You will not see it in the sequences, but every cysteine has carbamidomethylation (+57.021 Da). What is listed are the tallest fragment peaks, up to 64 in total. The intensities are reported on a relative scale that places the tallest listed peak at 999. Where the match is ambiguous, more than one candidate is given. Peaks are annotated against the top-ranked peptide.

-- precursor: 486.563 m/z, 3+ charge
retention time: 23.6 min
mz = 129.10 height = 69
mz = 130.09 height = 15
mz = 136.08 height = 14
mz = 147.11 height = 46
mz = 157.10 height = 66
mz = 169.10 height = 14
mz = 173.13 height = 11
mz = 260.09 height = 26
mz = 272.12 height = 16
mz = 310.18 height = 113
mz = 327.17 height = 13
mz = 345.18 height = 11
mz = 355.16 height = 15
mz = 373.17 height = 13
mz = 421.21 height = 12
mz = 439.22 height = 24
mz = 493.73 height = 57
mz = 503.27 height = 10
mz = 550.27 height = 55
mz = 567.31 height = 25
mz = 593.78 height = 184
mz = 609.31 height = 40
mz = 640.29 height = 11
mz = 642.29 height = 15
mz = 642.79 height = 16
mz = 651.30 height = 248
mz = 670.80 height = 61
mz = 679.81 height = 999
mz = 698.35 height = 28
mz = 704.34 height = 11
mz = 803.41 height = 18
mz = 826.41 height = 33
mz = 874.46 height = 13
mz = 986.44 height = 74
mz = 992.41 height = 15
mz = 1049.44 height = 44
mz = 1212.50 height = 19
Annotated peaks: a2 = 129.10, y1-NH3 = 130.09, imm Y = 136.08, y1 = 147.11, b2 = 157.10, internal-GDS = 260.09, b3 = 272.12, y2 = 310.18, internal-GDSL = 373.17, y3-H2O = 421.21, y3 = 439.22, y7++ = 493.73, y8++ = 550.27, y4 = 567.31, y9++ = 593.78, y10-H2O++ = 642.29, y10-NH3++ = 642.79, y10++ = 651.30, y11-H2O++ = 670.80, y11++ = 679.81, y5 = 698.35, y6 = 826.41, y7 = 986.44
Proposed peptide: VGDSLCQMKEYK 0.99
Chemical formula: C61H100N16O21S2
Share of listed intensity explained: 90%
Bond coverage: 11 of 11
Measured neutral mass: 1456.667 Da

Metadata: Sample conditions: run type: standard. The spectra were recorded with HCD fragmentation. Material: synthetic peptides.